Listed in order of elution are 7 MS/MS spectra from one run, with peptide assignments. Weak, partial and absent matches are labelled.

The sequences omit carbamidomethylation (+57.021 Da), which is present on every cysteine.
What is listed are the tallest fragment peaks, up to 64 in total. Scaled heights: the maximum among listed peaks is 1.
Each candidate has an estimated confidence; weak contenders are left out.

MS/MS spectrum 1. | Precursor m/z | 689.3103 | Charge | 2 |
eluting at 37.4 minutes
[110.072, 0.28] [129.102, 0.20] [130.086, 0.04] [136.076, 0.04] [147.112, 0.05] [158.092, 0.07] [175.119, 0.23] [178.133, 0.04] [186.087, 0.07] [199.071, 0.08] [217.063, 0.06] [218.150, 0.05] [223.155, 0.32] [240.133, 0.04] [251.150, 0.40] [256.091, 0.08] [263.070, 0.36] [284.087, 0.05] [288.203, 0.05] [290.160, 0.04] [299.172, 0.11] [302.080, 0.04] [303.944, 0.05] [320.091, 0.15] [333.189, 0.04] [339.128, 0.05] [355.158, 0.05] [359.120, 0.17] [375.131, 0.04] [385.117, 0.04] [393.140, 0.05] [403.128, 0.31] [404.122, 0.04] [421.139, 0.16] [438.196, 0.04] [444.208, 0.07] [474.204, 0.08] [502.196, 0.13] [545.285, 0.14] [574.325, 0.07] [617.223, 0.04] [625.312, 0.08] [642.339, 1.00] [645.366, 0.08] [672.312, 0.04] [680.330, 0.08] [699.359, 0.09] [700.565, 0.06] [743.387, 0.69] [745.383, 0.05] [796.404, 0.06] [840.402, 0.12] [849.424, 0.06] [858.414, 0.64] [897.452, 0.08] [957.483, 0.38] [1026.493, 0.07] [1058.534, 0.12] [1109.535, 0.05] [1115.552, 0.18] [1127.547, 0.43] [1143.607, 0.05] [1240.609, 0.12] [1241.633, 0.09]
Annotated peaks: 175.119 y1 +R; 288.203 y2 +L; 545.285 y4 +PC; 642.339 y5 +P; 743.387 y6 +T; 858.414 y7 +D; 957.483 y8 +V; 1058.534 y9 +T; 1115.552 y10 +G; 263.070 b2 +M[Oxidation]D; 320.091 b3 +G; 421.139 b4 +T; 158.092 y1-NH3; 625.312 y5-NH3; 840.402 y7-H2O; 199.071 b2-CH4SO; 256.091 b3-CH4SO; 302.080 b3-H2O; 403.128 b4-H2O; 502.196 b5-H2O; 617.223 b6-H2O
Peptide candidates: {"M[Oxidation]DGTVDTPPCLR": "almost certain"}
Formula: C55H92N16O21S2; Share of listed intensity explained: 56%; Protein's organism: Mus musculus; Stretches of unproven order: M1-D2, P9-C10

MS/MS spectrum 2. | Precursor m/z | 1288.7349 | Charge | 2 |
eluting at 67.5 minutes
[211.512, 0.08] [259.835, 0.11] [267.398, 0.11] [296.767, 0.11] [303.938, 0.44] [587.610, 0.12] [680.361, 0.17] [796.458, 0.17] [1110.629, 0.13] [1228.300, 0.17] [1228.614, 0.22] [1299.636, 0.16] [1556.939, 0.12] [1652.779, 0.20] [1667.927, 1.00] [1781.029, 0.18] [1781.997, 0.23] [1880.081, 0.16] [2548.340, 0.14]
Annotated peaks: 1110.629 y9; 1667.927 y14; 1781.029 y15 +I; 1880.081 y16 +V; 796.458 b8; 680.361 b7-NH3
Peptide candidates: {"VGEALNLVIPFQGKPRPQVVWTK": "about even"}

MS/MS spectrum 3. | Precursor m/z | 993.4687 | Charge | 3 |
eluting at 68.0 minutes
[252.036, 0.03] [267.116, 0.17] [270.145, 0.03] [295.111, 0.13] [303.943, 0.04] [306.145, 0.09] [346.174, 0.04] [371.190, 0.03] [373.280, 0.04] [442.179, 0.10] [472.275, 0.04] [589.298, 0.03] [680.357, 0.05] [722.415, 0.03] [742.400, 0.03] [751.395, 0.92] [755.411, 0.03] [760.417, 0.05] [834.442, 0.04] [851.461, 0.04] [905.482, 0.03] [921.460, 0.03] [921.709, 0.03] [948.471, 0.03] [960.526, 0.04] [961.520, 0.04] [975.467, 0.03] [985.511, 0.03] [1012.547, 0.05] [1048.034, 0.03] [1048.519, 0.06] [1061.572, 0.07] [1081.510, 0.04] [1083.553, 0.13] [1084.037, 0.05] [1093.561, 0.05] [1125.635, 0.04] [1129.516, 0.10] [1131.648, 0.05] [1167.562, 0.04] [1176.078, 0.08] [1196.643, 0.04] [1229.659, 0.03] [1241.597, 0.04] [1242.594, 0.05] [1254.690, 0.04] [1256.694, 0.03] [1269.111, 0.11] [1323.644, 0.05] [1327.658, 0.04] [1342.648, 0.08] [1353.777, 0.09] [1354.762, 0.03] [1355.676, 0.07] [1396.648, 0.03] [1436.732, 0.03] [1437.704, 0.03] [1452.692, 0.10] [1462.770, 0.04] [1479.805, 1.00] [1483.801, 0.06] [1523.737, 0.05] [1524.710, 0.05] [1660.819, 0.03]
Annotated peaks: 722.415 y6; 851.461 y7 +E; 1081.510 y9 +DD; 1323.644 y11 +NK; 1436.732 y12 +L; 1660.819 y14 +SH; 1048.034 y18 2+; 1083.553 y19 2+ +A; 1176.078 y21 2+ +GQ; 1269.111 y23 2+ +GE; 1342.648 y24 2+ +F; 295.111 b2 +M[Oxidation]F; 442.179 b3 +F; 834.442 y7-NH3; 948.471 y8-H2O; 1167.562 y21-NH3 2+; 267.116 a2
Peptide candidates: {"M[Oxidation]FFGEGQASLSFSHLNKDDEGLYTLR": "highly likely"}
Formula: C132H196N34O43S; Share of listed intensity explained: 23%; Protein's organism: Mus musculus; Stretches of unproven order: M1-F2, G4-E5, G6-Q7, S9-F12, S13-H14, N16-K17, G21-R26

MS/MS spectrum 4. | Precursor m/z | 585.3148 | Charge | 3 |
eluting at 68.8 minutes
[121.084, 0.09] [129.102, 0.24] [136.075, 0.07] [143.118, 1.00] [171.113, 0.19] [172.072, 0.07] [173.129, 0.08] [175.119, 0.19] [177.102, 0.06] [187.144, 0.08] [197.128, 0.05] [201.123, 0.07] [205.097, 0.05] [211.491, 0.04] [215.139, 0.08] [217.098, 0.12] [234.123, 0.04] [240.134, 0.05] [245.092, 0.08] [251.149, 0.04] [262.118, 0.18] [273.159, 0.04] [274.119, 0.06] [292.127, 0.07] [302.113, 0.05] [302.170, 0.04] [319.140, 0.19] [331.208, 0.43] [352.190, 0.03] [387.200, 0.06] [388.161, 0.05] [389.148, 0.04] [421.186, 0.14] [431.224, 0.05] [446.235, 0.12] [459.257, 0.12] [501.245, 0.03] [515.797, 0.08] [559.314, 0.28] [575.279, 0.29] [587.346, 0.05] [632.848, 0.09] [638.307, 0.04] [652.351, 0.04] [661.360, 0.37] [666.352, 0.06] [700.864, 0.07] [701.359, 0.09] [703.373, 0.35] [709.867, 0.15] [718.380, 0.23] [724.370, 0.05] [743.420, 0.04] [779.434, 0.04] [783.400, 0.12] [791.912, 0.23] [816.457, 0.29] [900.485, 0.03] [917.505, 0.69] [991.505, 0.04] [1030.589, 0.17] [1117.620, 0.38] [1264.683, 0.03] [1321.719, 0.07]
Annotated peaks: 175.119 y1 +R; 331.208 y3 +GV; 446.235 y4 +D; 575.279 y5 +E; 703.373 y6 +K; 352.190 y6 2+; 816.457 y7 +L; 917.505 y8 +T; 459.257 y8 2+; 1030.589 y9 +I; 515.797 y9 2+; 1117.620 y10 +S; 559.314 y10 2+; 1264.683 y11 +F; 632.848 y11 2+; 1321.719 y12 +G; 661.360 y12 2+; 718.380 y13 2+ +N; 791.912 y14 2+ +F; 171.113 b2 +GI; 900.485 y8-NH3; 652.351 y12-H2O 2+; 709.867 y13-NH3 2+; 783.400 y14-NH3 2+; 143.118 a2; 172.072 int. NG; 173.129 int. SI-CO; 177.102 int. GF-CO; 187.144 int. IT-CO; 197.128 int. IT-H2O; 201.123 int. SI; 205.097 int. GF; 215.139 int. IT; 234.123 int. FN-CO; 262.118 int. FN; 274.119 int. GFS-H2O; 292.127 int. GFS; 302.170 int. SIT; 319.140 int. FNG
Peptide candidates: {"GIFNGFSITLKEDGVR at M+1": "highly likely"}
Formula: C79H125N21O24; Share of listed intensity explained: 81%; Stretches of unproven order: G1-I2, G14-V15

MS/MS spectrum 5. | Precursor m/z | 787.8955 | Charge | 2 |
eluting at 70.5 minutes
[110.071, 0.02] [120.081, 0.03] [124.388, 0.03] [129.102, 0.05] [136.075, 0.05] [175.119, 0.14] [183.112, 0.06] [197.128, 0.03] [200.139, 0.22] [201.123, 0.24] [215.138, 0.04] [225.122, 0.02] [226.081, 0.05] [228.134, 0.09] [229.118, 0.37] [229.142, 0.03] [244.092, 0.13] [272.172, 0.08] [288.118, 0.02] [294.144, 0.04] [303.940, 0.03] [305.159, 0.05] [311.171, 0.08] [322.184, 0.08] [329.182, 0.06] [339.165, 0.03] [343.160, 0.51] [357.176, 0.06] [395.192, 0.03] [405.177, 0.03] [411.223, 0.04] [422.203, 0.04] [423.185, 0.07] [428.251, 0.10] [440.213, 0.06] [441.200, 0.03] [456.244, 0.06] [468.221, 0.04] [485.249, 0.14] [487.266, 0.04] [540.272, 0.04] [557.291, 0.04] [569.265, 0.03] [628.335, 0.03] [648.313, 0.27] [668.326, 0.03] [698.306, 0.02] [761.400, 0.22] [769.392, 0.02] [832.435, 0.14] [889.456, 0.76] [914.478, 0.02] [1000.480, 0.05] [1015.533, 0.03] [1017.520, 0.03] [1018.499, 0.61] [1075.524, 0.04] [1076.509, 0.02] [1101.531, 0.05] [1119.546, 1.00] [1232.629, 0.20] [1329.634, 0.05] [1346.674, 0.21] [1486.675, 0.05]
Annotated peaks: 175.119 y1 +R; 322.184 y2 +F; 485.249 y3 +Y; 648.313 y4 +Y; 761.400 y5 +I; 832.435 y6 +A; 889.456 y7 +G; 1018.499 y8 +E; 1119.546 y9 +T; 1232.629 y10 +L; 1346.674 y11 +N; 229.118 b2 +VE; 343.160 b3 +N; 456.244 b4 +L; 557.291 b5 +T; 305.159 y2-NH3; 468.221 y3-NH3; 1000.480 y8-H2O; 1101.531 y9-H2O; 1329.634 y11-NH3; 668.326 b6-H2O; 201.123 a2; 428.251 a4; 197.128 int. LT-H2O; 200.139 int. NL-CO; 215.138 int. LT; 226.081 int. EN-H2O; 228.134 int. NL; 244.092 int. EN; 288.118 int. TEG; 311.171 int. NLT-H2O; 329.182 int. NLT; 339.165 int. ENL-H2O; 357.176 int. ENL; 120.081 Imm-F; 136.075 Imm-Y
Peptide candidates: {"VENLTEGAIYYFR": "almost certain"}
Formula: C73H107N17O22; Share of listed intensity explained: 86%; Protein's organism: Mus musculus; Stretches of unproven order: V1-E2

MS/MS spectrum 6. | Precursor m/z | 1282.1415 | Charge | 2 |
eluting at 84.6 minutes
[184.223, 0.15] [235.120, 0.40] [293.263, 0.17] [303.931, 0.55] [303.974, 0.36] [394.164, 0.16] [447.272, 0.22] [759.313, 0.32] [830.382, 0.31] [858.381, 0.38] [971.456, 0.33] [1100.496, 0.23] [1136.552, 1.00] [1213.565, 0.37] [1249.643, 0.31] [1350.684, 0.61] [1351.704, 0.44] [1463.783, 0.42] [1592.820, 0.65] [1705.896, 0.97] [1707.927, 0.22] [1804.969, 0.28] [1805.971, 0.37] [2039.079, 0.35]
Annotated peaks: 1136.552 y9; 1249.643 y10 +L; 1350.684 y11 +T; 1463.783 y12 +I; 1592.820 y13 +E; 1705.896 y14 +I; 1804.969 y15 +V; 2039.079 y17 +PH; 394.164 b3 +YTE; 759.313 b6 +MPH; 858.381 b7 +V; 971.456 b8 +I; 1100.496 b9 +E; 830.382 a7; 235.120 int. PH; 447.272 int. PHVI; 1805.971 y15 isotope
Peptide candidates: {"YTEMPHVIEITLPMLCSYLPR": "highly likely"}
Formula: C116H183N27O32S3; Share of listed intensity explained: 76%; Protein's organism: Mus musculus; Stretches of unproven order: Y1-E3, P5-H6, P13-R21

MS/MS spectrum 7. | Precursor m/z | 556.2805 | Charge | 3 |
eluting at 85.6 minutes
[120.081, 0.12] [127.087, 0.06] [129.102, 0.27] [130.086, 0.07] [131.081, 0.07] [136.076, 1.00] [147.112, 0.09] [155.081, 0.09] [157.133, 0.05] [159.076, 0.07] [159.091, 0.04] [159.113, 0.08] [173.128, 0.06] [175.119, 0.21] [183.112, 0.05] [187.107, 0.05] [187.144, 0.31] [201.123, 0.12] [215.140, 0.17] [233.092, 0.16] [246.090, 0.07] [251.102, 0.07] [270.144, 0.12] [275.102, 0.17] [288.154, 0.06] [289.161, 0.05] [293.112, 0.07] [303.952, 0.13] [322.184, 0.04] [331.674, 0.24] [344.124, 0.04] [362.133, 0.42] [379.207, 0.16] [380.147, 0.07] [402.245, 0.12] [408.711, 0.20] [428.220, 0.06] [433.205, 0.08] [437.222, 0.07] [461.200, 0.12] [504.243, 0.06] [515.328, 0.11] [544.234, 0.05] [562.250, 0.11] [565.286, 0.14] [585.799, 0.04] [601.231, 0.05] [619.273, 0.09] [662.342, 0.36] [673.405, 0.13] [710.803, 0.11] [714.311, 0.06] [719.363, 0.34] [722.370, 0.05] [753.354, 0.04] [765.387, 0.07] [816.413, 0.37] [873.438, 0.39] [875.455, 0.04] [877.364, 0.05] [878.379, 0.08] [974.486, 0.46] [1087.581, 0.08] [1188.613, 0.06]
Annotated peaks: 175.119 y1 +R; 322.184 y2 +F; 379.207 y3 +G; 565.286 y4 +W; 662.342 y5 +P; 331.674 y5 2+; 719.363 y6 +G; 816.413 y7 +P; 408.711 y7 2+; 873.438 y8 +G; 437.222 y8 2+; 974.486 y9 +T; 1087.581 y10 +L; 1188.613 y11 +T; 293.112 b2 +[Acetyl]-SY; 380.147 b3 +S; 585.799 y11-H2O 2+; 275.102 b2-H2O; 362.133 b3-H2O; 461.200 b4-H2O; 562.250 b5-H2O; 127.087 int. GP-CO; 131.081 int. TG-CO; 155.081 int. GP; 159.076 int. TG; 159.113 int. SV-CO; 173.128 int. VT-CO; 183.112 int. VT-H2O; 187.107 int. SV; 187.144 int. TL-CO; 201.123 int. VT; 215.140 int. TL; 233.092 int. YS-H2O; 251.102 int. YS; 270.144 int. SVT-H2O; 288.154 int. SVT; 120.081 Imm-F; 136.076 Imm-Y; 159.091 Imm-W
Peptide candidates: {"[Acetyl]-SYSVTLTGPGPWGFR": "almost certain"}
Formula: C78H111N19O22; Share of listed intensity explained: 77%; Protein's organism: Mus musculus; Stretches of unproven order: S1-Y2
Likely co-fragmented peptide: LPCVEDYLSAILNR, charge 3, m/z 554.96; its peaks: 289.161 y2; 402.245 y3; 515.328 y4; 673.405 y6; 714.311 b6

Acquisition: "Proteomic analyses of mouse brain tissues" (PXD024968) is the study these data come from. Taxon: Mus musculus. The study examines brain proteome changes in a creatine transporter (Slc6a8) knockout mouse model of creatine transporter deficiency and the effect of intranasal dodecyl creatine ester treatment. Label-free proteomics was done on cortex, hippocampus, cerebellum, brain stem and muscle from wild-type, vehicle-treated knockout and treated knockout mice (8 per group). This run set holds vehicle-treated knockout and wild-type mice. Peptides were generated by digestion with trypsin. Spectra from Q Exactive HF, fragmentation method HCD.